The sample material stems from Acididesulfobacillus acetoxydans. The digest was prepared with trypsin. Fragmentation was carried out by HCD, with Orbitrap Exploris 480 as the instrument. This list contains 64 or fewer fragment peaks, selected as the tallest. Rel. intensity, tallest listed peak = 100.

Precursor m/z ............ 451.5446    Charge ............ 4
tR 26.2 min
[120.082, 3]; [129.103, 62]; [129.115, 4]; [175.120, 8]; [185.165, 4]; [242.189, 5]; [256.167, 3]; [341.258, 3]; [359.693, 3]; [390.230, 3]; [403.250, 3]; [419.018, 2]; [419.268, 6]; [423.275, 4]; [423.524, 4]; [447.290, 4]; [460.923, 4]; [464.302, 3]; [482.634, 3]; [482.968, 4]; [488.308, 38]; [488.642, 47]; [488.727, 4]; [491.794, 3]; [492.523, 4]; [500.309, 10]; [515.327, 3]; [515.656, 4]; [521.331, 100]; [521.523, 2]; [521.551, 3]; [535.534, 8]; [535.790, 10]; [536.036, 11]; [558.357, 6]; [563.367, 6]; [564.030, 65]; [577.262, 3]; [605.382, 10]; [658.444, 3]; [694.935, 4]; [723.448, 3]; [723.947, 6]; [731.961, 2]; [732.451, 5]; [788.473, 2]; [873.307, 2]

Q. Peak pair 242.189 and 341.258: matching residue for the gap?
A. gap=99.069; residue=valine (V); residue mass=99.068

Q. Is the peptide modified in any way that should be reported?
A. No, nothing to report.

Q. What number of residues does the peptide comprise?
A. 15 residues.

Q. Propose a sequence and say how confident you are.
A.
1) LKVPRPLPPFTILRR, probability 99%

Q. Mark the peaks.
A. {"175.120": "y1", "658.444": "y5", "500.309": "y8++", "605.382": "y10++", "731.961": "y12++", "488.308": "y12+++", "521.331": "y13+++", "564.030": "y14+++", "423.275": "y14++++", "242.189": "b2", "341.258": "b3", "788.473": "y6-NH3", "491.794": "y8-NH3++", "723.448": "y12-NH3++", "447.290": "parent-NH3++++", "464.302": "internal PRPL", "120.082": "F immonium", "129.115": "R immonium", "423.524": "y14++++ iso1", "488.642": "y12+++ iso1"}